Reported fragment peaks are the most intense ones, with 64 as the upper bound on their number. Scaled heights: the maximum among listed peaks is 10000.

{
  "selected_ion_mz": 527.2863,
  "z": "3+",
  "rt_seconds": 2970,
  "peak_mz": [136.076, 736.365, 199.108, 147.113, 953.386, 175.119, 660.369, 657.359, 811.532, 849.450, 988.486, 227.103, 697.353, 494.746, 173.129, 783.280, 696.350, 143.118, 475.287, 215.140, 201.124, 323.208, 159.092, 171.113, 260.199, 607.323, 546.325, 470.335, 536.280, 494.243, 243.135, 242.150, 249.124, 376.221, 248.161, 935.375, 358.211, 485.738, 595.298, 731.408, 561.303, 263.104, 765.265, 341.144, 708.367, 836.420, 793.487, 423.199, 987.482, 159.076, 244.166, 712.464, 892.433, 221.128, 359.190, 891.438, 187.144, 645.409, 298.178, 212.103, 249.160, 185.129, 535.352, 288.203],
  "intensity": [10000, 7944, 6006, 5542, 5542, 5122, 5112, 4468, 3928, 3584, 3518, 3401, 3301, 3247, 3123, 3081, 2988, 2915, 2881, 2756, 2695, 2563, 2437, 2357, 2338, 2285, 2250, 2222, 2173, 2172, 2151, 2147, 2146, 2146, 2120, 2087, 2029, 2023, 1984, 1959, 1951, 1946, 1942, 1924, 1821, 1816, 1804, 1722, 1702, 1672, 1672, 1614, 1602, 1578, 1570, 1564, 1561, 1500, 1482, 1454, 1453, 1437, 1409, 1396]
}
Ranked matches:
  DGLHLAELANAVQTK 0.99
Modified residues: none
Formula: C68H114N20O23
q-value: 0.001
Precursor neutral mass: 1578.837 Da
Peaks accounted for: 147.113 is y1, 212.103 is b4(2+), 248.161 is y2, 358.211 is y3-H2O, 359.190 is y3-NH3, 376.221 is y3, 423.199 is b4, 475.287 is y4, 536.280 is b5, 546.325 is y5, 607.323 is b6, 660.369 is y6, 708.367 is b14-H2O(2+), 731.408 is y7, 736.365 is b7, 849.450 is b8

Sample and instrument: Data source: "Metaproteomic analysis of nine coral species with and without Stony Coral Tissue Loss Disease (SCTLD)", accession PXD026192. Sample conditions: organism: Pseudodiploria clivosa; material: coral nubbin (tissue with skeleton). Proteins were digested with trypsin. The measurements were made on Orbitrap Fusion Lumos.